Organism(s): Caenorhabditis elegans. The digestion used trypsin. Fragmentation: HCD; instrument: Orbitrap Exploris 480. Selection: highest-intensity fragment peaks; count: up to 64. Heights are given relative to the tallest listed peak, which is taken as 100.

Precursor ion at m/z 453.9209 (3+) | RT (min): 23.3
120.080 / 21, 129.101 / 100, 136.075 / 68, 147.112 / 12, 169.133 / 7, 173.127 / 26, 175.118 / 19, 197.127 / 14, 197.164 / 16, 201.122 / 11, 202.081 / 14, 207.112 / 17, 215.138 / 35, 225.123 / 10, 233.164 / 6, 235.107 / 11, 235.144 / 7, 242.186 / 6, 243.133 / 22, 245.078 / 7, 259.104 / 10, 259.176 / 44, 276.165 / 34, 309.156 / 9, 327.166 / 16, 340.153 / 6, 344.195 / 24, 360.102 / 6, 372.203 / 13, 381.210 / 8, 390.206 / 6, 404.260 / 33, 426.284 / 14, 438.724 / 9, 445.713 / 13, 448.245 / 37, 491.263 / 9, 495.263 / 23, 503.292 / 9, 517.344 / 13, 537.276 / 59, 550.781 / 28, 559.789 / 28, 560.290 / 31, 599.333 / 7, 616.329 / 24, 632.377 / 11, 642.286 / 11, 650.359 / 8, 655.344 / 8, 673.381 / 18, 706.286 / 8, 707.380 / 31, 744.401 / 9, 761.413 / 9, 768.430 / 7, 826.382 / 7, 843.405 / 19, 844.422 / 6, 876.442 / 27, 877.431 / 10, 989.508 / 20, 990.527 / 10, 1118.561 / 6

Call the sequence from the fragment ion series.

Precursor at m/z 453.9209 and 3+, hence neutral mass 1358.741 Da.

With water plus a proton (19.018) as the starting point, the y ladder from the C-terminus reads:
y1 175.118: +156.100 = R
y2 276.165: +101.047 = T
y3 404.260: +128.095 = K
y4 517.344: +113.084 = L/I
y5 632.377: +115.033 = D
y6 761.413: +129.036 = E
y7 876.442: +115.029 = D
y8 989.508: +113.066 = L/I
y9 1118.561: +129.053 = E
How far from the last y ion to MH+? 241.19 = possibly K + L/I

b series, read from the N-terminus, beginning at a proton (1.007):
b2 242.186: +241.179 = possibly K + L/I
b? 599.333: +357.147 = an unresolved gap
b? 843.405: +244.072 = possibly D + E, or M(+15.99) + P

That gives [241.179 Da]ELDEDLKTR; these steps do not settle the rest. L = Leu or Ile.

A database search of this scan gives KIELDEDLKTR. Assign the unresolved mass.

KI weighs 241.179, for the gap of 241.179.
Peptide mass: 1358.741 Da (calculated).

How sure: 99%
Identified fragments: y1 +R = 175.12; y2 +T = 276.17; y3 +K = 404.26; y4 +L = 517.34; y4++ = 259.18; y5 +D = 632.38; y6 +E = 761.41; y6++ = 381.21; y7 +D = 876.44; y7++ = 438.72; y8 +L = 989.51; y8++ = 495.26; y9 +E = 1118.56; y9++ = 559.79; y10++ +I = 616.33; b2 +KI = 242.19; b5 +ELD = 599.33; b7 +ED = 843.41; y6-H2O++ = 372.20; y9-H2O++ = 550.78; b7-NH3 = 826.38; prec-NH3+++ = 448.25; DED internal = 360.10; y9++ isotope = 560.29